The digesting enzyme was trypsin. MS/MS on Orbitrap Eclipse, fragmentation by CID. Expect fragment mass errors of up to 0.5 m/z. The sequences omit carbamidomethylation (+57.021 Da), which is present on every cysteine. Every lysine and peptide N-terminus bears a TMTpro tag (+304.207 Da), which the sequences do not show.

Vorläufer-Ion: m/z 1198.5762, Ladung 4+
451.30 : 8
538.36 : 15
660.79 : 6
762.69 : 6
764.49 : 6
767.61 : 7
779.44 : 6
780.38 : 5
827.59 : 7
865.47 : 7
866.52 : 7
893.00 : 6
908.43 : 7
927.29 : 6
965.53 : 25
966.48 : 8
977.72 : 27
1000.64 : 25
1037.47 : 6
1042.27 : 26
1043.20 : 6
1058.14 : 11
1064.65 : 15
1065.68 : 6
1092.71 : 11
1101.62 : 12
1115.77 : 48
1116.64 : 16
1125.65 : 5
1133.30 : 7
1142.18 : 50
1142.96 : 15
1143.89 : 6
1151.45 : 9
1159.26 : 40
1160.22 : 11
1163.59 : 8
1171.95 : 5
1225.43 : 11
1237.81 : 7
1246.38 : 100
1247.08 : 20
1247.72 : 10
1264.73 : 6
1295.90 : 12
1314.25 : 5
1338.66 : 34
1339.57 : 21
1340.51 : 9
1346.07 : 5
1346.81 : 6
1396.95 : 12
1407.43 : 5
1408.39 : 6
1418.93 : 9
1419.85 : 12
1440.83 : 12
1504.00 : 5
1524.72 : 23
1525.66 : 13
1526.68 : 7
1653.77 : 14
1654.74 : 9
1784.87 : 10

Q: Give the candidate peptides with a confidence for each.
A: MESQQESTLWEMQSDSVSSSFEPTMSATTTVVGEQISK (0.99)

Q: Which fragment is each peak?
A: 451.30 is y1 | 538.36 is y2 | 779.44 is y4 | 908.43 is b5 | 965.53 is y6 | 966.48 is y6 isotope | 977.72 is y16 2+ | 1000.64 is b14 2+ | 1037.47 is b6 | 1042.27 is y17 2+ | 1058.14 is b15 2+ | 1064.65 is y7 | 1065.68 is y7 isotope | 1101.62 is b16 2+ | 1115.77 is y18 2+ | 1159.26 is y19 2+ | 1163.59 is y8 | 1225.43 is b8 | 1246.38 is y21 2+ | 1247.72 is y9-NH3 | 1264.73 is y9 | 1295.90 is y22 2+ | 1338.66 is b9 | 1339.57 is b9 isotope | 1346.07 is b21-H2O 2+ | 1396.95 is y24 2+ | 1419.85 is b22 2+ | 1524.72 is b10 | 1525.66 is b10 isotope | 1653.77 is b11 | 1654.74 is b11 isotope | 1784.87 is b12

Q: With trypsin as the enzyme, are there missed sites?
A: No.

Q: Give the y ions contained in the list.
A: y1, y2, y4, y6, y7, y8, y9, y16, y17, y18, y19, y21, y22 and y24.

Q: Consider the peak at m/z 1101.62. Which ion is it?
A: m/z 1101.62, ion b16 2+, the first 16 residues (MESQQESTLWEMQSDS), charge 2+.